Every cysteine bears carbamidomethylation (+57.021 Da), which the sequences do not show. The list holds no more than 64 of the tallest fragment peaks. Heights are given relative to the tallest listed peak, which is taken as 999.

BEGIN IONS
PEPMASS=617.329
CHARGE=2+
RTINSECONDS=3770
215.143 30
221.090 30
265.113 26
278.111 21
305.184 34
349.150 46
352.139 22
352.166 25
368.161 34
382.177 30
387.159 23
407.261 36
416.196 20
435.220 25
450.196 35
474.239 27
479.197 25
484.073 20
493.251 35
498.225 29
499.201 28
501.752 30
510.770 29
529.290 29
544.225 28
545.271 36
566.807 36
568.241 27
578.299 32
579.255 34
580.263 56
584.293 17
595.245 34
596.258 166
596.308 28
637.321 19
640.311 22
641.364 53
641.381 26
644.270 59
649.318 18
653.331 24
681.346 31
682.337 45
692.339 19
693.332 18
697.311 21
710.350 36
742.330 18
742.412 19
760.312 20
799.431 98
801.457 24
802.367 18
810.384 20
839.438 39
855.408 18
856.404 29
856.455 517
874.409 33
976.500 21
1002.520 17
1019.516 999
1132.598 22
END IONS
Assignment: TIYGGTYAFLK
Confidence in the match: 0.99
Chemical formula: C60H88N12O16; Calculated mass: 1232.6441 Da; Share of listed intensity explained: 56%; Bonds covered: 7 of 10; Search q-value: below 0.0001; Measured neutral mass: 1232.643 Da; Residues the ladder does not order: Y7-A8, F9-K11
Labelled peaks:
ion	m/z
int YG	221.09
int YGG	278.11
int YAF	382.18
y3	407.26
b4	435.22
b5-18	474.24
y9-17^2	501.75
y10^2	566.81
y5	641.36
y6	742.41
y7	799.43
y8	856.46
y9	1019.52
y10	1132.60

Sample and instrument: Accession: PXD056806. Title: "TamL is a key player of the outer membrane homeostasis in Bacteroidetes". This sample is of Flavobacterium johnsoniae origin. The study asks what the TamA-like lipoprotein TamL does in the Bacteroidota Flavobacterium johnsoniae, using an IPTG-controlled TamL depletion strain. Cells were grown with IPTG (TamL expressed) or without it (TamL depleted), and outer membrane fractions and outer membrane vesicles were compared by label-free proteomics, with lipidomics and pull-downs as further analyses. Experimental condition: medium: CYE medium. enzyme=trypsin. Which instrument? timsTOF Pro.